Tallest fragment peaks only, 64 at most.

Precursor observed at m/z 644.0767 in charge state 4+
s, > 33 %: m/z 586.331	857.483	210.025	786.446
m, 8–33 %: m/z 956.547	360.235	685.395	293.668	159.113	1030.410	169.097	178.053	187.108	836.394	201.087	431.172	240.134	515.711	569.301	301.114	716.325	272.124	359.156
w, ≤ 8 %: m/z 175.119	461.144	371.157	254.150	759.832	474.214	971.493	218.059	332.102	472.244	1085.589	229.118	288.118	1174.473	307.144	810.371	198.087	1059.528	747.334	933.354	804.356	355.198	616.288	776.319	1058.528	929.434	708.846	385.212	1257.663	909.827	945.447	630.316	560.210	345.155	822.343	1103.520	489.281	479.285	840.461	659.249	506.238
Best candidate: VSAEALKTEDLC(cam)GNEVATVPEKGR
Estimated confidence: 0.99
Alternatives: nothing close
Modifications: carbamidomethylation on C12
Chemical formula: C107H181N31O40S
Calculated mass: 2572.2803 Da
Precursor mass error: -1.0 ppm
Bond coverage: 12 of 23
Precursor neutral mass: 2572.278 Da
Order not shown by the fragments: V1-S2, A3-A5, L6-L11, C12-N14, K22-G23
Ions assigned: {"y5": 586.33, "y8": 857.48, "y7": 786.45, "y9": 956.55, "y3": 360.24, "y6": 685.40, "y5++": 293.67, "a2": 159.11, "b2-H2O": 169.10, "b2": 187.11, "int(AE)": 201.09, "b3-H2O": 240.13, "y5-NH3": 569.30, "int(GNE)": 301.11, "int(AEA)": 272.12, "int(SAEA)": 359.16, "y1": 175.12, "int(C(cam)GNE)": 461.14, "int(C(cam)G)": 218.06, "int(C(cam)GN)": 332.10, "y10": 1085.59, "int(DL)": 229.12, "int(SAE)": 288.12, "int(PEK)": 355.20, "y19++": 1058.53, "y17-NH3++": 929.43, "y13++": 708.85, "y7-NH3++": 385.21, "y4": 489.28, "y8-NH3": 840.46}

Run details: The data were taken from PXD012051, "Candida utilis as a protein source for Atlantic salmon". Species sampled: Salmo salar. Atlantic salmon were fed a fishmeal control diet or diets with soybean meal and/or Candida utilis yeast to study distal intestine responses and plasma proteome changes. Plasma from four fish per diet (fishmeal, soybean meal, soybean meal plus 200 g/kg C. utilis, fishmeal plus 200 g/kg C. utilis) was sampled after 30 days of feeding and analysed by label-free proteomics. Recorded for this sample: material: blood plasma. Digested with trypsin. The peptides were measured on Q Exactive.